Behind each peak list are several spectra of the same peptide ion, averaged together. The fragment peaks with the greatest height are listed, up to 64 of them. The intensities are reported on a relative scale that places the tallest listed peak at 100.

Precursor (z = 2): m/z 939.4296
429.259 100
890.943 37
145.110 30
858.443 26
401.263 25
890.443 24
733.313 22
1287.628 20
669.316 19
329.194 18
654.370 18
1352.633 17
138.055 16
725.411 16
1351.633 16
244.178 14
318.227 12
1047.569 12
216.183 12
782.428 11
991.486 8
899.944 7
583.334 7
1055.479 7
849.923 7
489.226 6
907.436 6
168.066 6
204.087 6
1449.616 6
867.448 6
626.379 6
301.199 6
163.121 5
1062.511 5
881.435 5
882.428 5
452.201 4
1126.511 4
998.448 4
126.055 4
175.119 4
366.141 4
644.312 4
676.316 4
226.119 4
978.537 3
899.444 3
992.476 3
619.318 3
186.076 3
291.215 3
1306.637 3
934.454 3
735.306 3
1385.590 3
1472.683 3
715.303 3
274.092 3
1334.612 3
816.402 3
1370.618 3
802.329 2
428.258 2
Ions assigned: 145.110 = tag ion | 175.119 = y1 | 216.183 = a1 | 226.119 = QP internal | 244.178 = b1 | 301.199 = b2 | 329.194 = y3 | 401.263 = a3 | 429.259 = b3 | 489.226 = y4 | 583.334 = b5 | 626.379 = a6 | 654.370 = b6 | 669.316 = y6-CH4SO | 676.316 = y14-H3PO4^2 | 725.411 = b7 | 733.313 = y6 | 782.428 = b8 | 802.329 = y7-H3PO4 | 890.443 = precursor-H3PO4^2 | 890.943 = precursor-H3PO4^2 13C | 907.436 = precursor-CH4SO^2 | 998.448 = y9-H3PO4 | 1047.569 = b11-H3PO4 | 1055.479 = y10-H3PO4 | 1126.511 = y11-H3PO4 | 1351.633 = y14-H3PO4 | 1352.633 = y14-H3PO4 13C | 1385.590 = y14-CH4SO | 1449.616 = y14
Sequence: (itraq4)-VGQPGAAGPVS(ph)PM(ox)C(cam)PGR (confidence 0.99)
Chemical formula: C72[13C]3H125N23[15N]O26PS2
Monoisotopic mass: 1876.8447 Da
Bonds covered: 11 of 16
Protein's organism: Mus musculus
Order not shown by the fragments: P4-G5, P9-S11, P12-M13, P15-G16

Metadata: Taxonomy: Mus musculus. The data were collected using HCD fragmentation.